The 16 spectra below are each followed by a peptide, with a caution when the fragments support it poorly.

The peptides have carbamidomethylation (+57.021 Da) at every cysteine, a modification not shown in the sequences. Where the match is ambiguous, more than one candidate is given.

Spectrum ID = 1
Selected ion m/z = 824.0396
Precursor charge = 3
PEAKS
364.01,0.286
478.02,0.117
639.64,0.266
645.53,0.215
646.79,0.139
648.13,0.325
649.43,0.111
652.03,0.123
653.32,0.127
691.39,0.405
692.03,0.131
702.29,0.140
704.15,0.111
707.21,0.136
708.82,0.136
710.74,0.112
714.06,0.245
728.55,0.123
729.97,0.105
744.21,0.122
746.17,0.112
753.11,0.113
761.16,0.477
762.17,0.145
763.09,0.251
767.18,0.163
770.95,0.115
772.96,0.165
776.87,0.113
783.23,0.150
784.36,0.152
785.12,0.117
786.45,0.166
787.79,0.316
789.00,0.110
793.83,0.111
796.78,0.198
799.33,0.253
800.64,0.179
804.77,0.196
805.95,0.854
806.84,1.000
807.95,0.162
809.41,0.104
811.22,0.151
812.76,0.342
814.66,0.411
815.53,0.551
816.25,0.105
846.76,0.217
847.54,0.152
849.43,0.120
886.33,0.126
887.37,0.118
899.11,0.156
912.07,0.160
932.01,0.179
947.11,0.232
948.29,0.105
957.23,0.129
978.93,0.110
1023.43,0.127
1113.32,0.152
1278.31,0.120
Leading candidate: GEAM[Oxidation]QAAADATQGSM[Oxidation]ASVIGLDSEK - fair
Neutral mass: 2469.097 Da
Fragment annotation: 478.02 -> y4+ | 648.13 -> y6+ | 653.32 -> b14++ | 746.17 -> b8+ | 761.16 -> y7+ | 805.95 -> b17++ | 932.01 -> b10+ | 947.11 -> y9+ | 948.29 -> y9+ iso1

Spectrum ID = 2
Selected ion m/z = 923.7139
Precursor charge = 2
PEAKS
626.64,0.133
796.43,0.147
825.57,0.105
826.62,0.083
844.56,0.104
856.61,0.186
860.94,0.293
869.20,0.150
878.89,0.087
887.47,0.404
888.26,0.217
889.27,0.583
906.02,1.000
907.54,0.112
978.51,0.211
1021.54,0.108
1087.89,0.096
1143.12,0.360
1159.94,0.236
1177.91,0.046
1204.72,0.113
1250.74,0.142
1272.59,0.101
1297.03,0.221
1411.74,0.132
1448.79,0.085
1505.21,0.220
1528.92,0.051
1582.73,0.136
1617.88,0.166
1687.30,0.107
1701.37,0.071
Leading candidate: no confident match
Neutral mass: 1845.413 Da

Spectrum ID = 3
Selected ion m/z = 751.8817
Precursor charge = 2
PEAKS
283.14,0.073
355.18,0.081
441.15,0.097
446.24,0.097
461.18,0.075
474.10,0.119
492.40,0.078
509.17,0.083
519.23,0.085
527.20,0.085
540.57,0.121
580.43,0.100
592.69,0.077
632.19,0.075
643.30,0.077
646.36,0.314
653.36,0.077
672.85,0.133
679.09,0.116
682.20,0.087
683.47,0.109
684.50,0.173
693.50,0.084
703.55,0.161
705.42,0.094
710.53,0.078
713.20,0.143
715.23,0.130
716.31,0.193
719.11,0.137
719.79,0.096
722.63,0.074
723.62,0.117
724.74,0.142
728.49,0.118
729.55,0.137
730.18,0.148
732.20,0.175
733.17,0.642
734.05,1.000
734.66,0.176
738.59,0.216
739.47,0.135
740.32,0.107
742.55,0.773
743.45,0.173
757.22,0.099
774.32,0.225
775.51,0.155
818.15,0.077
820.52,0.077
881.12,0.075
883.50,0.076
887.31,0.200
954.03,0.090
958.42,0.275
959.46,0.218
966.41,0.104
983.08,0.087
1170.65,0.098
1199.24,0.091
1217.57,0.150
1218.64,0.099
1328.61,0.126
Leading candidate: none found
Neutral mass: 1501.749 Da

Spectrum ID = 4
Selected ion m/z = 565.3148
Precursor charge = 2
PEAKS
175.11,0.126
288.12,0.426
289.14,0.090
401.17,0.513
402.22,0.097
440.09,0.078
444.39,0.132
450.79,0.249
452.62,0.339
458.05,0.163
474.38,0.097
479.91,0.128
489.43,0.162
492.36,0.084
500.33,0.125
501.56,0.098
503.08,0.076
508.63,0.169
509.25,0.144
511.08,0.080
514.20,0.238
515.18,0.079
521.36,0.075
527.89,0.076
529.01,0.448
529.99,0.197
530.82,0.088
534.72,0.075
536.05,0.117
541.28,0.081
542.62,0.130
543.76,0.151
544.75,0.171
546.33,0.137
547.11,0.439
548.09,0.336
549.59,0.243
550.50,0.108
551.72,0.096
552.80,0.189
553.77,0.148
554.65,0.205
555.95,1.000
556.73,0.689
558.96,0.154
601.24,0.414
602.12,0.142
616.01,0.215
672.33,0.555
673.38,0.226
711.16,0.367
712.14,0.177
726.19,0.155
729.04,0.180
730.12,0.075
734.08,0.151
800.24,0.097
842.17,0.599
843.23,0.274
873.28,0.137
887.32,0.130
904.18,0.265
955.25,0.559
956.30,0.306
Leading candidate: [Acetyl]-AESQASLLLR - firm
Share of listed intensity explained: 56%
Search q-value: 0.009
Neutral mass: 1128.615 Da
Fragment annotation: 175.11 -> y1+ | 288.12 -> y2+ | 401.17 -> y3+ | 402.22 -> y3+ iso1 | 440.09 -> b4-H2O+ | 444.39 -> y8++ | 458.05 -> b4+ | 508.63 -> y9++ | 511.08 -> b5-H2O+ | 514.20 -> y4+ | 515.18 -> y4+ iso1 | 529.01 -> b5+ | 529.99 -> b5+ iso1 | 555.95 -> precursor-H2O++ | 601.24 -> y5+ | 602.12 -> y5+ iso1 | 616.01 -> b6+ | 672.33 -> y6+ | 673.38 -> y6+ iso1 | 711.16 -> b7-H2O+ | 729.04 -> b7+ | 730.12 -> b7+ iso1 | 800.24 -> y7+ | 842.17 -> b8+ | 843.23 -> b8+ iso1 | 887.32 -> y8+ | 955.25 -> b9+ | 956.30 -> b9+ iso1

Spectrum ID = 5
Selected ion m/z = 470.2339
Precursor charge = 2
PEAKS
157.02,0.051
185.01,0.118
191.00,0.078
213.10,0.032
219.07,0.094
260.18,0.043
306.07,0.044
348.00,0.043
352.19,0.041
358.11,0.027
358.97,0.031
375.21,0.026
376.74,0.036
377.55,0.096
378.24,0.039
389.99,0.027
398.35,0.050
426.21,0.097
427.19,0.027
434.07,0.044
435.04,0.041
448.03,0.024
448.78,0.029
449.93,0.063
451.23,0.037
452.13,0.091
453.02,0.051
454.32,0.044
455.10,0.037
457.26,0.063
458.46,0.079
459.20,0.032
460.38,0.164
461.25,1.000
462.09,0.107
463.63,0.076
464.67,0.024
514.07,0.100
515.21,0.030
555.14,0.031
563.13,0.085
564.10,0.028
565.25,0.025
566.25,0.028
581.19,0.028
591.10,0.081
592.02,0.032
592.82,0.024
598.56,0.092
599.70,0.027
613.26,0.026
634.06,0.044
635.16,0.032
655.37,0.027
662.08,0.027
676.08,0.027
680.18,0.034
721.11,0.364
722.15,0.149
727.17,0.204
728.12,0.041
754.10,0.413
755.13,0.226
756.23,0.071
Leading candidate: AFSAGMDIK - good
Share of listed intensity explained: 39%
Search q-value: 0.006
Neutral mass: 938.453 Da
Fragment annotation: 191.00 -> a2+ | 219.07 -> b2+ | 260.18 -> y2+ | 306.07 -> b3+ | 358.11 -> y3-NH3+ | 375.21 -> y3+ | 434.07 -> b5+ | 461.25 -> precursor-H2O++ | 563.13 -> y5+ | 564.10 -> y5+ iso1 | 662.08 -> b7-H2O+ | 680.18 -> b7+ | 721.11 -> y7+ | 722.15 -> y7+ iso1

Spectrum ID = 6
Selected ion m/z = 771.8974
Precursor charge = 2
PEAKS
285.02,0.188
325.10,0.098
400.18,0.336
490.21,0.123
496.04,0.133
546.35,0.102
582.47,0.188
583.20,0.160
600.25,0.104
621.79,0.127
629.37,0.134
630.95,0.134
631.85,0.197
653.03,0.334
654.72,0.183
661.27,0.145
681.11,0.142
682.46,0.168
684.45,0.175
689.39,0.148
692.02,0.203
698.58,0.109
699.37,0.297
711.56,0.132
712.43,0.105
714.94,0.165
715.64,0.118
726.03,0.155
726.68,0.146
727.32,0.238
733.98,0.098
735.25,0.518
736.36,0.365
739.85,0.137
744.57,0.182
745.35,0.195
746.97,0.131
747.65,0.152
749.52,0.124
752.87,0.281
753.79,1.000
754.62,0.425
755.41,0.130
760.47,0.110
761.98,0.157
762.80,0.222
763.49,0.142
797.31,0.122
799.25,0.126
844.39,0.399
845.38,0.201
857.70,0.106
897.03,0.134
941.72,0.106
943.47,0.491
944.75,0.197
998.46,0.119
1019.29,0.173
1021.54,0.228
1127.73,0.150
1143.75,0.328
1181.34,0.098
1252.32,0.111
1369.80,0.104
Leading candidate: ADSSHTKTDVTPKR - fair
Neutral mass: 1541.780 Da
Fragment annotation: 400.18 -> y3+ | 582.47 -> y5-H2O+ | 600.25 -> y5+ | 715.64 -> y6+ | 727.32 -> b7+ | 762.80 -> precursor-H2O++ | 943.47 -> b9+ | 944.75 -> y8+ | 1143.75 -> b11+

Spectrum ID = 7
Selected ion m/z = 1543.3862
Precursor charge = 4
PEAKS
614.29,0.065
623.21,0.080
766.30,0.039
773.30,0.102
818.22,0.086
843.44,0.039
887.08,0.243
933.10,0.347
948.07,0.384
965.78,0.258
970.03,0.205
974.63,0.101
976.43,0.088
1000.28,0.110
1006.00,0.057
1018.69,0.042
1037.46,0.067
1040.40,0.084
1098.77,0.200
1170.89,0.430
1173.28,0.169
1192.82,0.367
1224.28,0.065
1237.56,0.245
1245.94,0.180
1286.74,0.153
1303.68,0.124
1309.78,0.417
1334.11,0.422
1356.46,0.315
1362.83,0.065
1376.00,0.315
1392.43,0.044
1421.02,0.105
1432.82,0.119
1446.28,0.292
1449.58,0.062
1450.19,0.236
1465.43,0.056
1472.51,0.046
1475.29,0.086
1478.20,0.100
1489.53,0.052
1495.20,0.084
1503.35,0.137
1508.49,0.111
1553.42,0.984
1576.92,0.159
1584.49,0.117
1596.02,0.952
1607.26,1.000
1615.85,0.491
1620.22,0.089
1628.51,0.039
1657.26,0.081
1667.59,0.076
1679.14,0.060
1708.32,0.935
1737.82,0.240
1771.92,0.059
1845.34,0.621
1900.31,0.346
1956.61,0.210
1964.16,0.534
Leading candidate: not identified
Neutral mass: 6169.516 Da

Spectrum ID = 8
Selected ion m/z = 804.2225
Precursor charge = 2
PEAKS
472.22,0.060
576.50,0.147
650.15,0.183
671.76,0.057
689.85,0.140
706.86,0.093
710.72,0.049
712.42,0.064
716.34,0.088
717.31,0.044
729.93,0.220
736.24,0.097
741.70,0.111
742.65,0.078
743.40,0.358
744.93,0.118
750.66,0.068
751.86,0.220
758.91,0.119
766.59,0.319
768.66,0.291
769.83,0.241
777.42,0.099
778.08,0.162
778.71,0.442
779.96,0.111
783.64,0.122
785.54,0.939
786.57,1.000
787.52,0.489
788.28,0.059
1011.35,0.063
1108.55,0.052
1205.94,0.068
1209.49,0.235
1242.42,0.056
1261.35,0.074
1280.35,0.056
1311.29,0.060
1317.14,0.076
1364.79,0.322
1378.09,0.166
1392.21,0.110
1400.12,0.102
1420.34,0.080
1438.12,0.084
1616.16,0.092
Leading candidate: unknown
Neutral mass: 1606.430 Da

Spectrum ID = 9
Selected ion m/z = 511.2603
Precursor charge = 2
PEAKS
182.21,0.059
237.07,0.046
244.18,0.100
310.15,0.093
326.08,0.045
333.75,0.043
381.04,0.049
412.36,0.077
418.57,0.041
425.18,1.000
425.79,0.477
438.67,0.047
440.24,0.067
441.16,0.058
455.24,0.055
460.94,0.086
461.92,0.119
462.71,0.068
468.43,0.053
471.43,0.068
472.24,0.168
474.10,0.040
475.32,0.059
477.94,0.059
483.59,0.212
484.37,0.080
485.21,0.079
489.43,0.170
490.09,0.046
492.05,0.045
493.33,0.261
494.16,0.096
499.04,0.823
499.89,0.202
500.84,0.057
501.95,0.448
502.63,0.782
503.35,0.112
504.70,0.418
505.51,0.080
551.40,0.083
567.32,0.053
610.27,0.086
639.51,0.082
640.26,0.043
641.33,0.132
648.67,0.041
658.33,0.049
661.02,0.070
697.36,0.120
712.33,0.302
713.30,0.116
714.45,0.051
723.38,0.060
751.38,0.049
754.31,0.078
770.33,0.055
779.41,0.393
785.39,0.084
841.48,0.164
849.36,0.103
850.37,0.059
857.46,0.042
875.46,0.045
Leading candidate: TAHAMYSLK - fair
Neutral mass: 1020.506 Da
Fragment annotation: 310.15 -> b3+ | 381.04 -> b4+ | 425.18 -> y7++ | 460.94 -> y8++ | 493.33 -> y4-NH3+ | 502.63 -> precursor-H2O++ | 641.33 -> y5+ | 712.33 -> y6+ | 713.30 -> y6+ iso1 | 849.36 -> y7+ | 850.37 -> y7+ iso1 | 857.46 -> b8-H2O+ | 875.46 -> b8+

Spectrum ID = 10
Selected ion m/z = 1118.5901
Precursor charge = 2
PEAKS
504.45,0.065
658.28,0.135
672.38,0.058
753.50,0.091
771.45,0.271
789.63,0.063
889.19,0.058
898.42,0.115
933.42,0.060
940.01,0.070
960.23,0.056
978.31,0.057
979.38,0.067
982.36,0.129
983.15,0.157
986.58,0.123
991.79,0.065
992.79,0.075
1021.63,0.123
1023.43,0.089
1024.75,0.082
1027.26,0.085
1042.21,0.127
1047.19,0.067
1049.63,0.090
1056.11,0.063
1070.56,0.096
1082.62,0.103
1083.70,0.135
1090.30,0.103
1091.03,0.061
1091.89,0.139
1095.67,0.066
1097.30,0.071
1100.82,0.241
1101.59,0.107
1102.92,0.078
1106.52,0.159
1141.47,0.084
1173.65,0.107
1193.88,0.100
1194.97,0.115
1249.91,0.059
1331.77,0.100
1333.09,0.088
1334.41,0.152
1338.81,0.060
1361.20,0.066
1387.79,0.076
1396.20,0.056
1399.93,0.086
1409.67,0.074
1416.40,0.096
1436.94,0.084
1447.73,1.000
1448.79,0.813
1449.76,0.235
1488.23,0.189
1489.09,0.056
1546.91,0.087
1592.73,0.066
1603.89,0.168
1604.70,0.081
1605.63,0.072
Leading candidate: AITVFTGVPTMYAYLLQGYK - fair
Neutral mass: 2235.166 Da
Fragment annotation: 504.45 -> a5+ | 672.38 -> b7-H2O+ | 771.45 -> b8-H2O+ | 789.63 -> b8+ | 1447.73 -> y12+ | 1448.79 -> y12+ iso1 | 1546.91 -> y13+ | 1603.89 -> y14+ | 1604.70 -> y14+ iso1

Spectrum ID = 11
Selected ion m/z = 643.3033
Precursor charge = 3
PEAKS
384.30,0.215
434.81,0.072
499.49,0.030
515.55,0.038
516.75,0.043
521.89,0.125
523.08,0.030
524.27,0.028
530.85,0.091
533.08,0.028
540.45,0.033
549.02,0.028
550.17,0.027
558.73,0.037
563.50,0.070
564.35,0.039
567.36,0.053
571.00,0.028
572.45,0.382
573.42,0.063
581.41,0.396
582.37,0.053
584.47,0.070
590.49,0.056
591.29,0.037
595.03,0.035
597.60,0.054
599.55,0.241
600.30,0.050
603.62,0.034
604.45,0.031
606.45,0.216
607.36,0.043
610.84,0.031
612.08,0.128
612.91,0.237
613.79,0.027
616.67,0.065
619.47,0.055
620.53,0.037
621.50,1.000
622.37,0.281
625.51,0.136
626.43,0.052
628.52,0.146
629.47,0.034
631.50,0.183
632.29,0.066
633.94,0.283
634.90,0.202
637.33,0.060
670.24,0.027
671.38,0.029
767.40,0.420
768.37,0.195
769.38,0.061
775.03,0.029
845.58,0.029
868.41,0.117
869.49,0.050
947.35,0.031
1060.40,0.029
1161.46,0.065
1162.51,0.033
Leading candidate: GYAAHDSSGTLTPFNFSR - good
Share of listed intensity explained: 31%
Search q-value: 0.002
Neutral mass: 1926.888 Da
Fragment annotation: 384.30 -> y6++ | 521.89 -> b11-H2O++ | 530.85 -> b11++ | 572.45 -> b12-H2O++ | 581.41 -> b12++ | 670.24 -> y5+ | 767.40 -> y6+ | 768.37 -> y6+ iso1 | 868.41 -> y7+ | 869.49 -> y7+ iso1 | 947.35 -> b10+ | 1060.40 -> b11+ | 1161.46 -> b12+ | 1162.51 -> b12+ iso1

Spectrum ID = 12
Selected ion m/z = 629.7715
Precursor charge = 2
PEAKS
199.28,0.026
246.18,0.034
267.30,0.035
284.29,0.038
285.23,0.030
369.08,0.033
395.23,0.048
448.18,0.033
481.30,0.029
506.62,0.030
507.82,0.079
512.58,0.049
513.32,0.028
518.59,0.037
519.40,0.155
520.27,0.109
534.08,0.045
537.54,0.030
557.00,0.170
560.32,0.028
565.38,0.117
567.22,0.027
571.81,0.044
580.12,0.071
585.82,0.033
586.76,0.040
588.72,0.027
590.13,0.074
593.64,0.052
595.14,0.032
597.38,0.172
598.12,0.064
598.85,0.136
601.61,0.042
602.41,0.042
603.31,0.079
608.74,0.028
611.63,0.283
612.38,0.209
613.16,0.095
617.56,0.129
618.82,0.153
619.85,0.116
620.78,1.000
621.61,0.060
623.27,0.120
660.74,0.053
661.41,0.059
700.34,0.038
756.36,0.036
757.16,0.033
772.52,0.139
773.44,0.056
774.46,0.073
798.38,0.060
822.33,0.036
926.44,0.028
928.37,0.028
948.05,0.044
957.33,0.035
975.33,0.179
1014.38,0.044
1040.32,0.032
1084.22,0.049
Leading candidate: unidentified
Neutral mass: 1257.528 Da

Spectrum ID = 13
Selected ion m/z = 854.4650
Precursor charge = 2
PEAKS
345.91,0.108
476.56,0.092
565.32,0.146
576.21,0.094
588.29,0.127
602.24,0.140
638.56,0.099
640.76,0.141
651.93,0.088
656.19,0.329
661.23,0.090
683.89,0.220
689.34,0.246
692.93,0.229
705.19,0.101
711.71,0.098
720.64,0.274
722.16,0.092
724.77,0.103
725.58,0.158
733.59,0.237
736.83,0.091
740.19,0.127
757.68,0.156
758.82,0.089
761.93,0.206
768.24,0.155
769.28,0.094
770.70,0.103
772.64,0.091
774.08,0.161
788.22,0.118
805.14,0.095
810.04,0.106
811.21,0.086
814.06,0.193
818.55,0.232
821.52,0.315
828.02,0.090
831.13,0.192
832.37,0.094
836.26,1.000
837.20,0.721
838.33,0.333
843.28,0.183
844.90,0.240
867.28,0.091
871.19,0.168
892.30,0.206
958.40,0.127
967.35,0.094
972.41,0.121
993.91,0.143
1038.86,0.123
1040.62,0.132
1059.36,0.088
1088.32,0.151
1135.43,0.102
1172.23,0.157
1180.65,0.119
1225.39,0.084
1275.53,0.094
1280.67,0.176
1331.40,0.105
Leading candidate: no reliable match
Neutral mass: 1706.915 Da

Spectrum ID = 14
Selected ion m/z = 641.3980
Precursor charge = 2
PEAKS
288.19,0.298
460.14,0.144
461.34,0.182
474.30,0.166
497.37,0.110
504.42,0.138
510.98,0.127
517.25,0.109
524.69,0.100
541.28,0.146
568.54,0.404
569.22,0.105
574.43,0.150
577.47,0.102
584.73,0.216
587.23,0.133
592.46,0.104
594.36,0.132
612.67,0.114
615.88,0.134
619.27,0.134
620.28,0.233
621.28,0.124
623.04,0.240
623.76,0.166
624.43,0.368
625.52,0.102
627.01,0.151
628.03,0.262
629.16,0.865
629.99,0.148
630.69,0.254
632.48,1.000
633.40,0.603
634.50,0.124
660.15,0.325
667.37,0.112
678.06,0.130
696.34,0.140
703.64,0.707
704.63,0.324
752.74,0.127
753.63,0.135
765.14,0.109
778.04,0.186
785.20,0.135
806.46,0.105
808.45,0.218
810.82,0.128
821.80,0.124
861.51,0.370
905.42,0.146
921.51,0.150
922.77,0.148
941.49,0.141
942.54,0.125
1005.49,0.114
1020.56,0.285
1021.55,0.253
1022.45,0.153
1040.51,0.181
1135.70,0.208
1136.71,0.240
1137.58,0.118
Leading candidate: RLQVPTIIVDK - fair
Neutral mass: 1280.781 Da
Fragment annotation: 474.30 -> y4+ | 497.37 -> b4+ | 568.54 -> b10++ | 587.23 -> y5+ | 594.36 -> b5+ | 632.48 -> precursor-H2O++ | 808.45 -> b7+ | 921.51 -> b8+ | 1020.56 -> b9+ | 1135.70 -> b10+

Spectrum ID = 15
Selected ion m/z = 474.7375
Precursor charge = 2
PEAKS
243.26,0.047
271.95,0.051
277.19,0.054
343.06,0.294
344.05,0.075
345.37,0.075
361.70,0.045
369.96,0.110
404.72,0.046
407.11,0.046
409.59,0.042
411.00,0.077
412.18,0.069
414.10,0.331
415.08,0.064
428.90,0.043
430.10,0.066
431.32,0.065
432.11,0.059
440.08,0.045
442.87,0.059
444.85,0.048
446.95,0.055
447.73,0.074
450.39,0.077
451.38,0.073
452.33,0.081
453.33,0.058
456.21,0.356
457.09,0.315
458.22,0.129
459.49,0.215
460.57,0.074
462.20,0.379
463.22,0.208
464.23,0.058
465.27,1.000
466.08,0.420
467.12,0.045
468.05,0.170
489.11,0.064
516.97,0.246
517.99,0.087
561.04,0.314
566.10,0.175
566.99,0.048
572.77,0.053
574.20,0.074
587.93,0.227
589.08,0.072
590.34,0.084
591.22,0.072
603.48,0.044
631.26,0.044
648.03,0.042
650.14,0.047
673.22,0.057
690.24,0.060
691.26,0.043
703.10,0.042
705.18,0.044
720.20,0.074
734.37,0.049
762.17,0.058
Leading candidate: not identified
Neutral mass: 947.460 Da

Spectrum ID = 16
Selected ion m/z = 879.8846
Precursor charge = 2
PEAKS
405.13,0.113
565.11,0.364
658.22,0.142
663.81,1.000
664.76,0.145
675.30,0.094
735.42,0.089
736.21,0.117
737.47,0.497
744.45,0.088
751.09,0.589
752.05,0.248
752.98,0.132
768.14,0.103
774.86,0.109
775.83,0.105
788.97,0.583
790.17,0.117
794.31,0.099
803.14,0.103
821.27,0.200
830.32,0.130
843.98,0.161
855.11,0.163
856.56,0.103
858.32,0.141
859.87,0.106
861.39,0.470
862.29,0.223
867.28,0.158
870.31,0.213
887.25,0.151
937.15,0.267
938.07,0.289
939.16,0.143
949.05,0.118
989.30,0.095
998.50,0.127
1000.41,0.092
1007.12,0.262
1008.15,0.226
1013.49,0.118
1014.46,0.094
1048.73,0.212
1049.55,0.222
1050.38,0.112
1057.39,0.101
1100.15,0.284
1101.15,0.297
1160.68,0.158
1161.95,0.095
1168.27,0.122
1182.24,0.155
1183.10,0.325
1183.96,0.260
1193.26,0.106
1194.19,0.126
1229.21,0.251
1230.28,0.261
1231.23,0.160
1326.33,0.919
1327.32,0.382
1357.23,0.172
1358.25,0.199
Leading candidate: no confident match
Neutral mass: 1757.755 Da

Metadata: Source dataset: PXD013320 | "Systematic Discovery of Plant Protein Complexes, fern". Sample organism: Ceratopteris richardii. Protein digestion was performed with trypsin. Spectra were acquired on Orbitrap Fusion. Fragments were measured at unit resolution, so match them within 0.5 m/z.